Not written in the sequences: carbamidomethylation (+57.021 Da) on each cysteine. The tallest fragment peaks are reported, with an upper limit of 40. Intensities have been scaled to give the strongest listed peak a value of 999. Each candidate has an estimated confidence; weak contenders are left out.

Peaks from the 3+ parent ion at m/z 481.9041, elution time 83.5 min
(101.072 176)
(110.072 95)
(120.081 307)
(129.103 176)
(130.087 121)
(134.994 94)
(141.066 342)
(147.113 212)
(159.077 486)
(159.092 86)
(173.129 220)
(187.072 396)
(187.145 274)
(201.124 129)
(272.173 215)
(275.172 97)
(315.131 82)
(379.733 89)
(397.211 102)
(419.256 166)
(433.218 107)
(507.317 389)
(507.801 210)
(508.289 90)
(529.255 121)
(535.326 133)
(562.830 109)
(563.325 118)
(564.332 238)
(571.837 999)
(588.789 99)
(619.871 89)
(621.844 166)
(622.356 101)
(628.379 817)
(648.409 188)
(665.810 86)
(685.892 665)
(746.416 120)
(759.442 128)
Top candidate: LSWSDTAHLGNSR [strong]
Precursor mass error: +0.2 ppm; Explained intensity: 10%; Backbone bonds with an ion: 4 of 12; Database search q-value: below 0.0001; Organism: Mus musculus; Neutral mass: 1442.690 Da
Matched peaks: 110.072 is immonium H | 159.092 is immonium W | 173.129 is a2+ | 201.124 is b2+ | 433.218 is y4+ | 529.255 is y10++ | 665.810 is y12++

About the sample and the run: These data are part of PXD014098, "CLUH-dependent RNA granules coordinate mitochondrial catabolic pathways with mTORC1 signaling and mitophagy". Sample origin: Mus musculus. The sample: material: primary hepatocytes; genotype: liver-specific Cluh knockout. Digested with trypsin. Mass spectrometer Q Exactive, fragmentation HCD.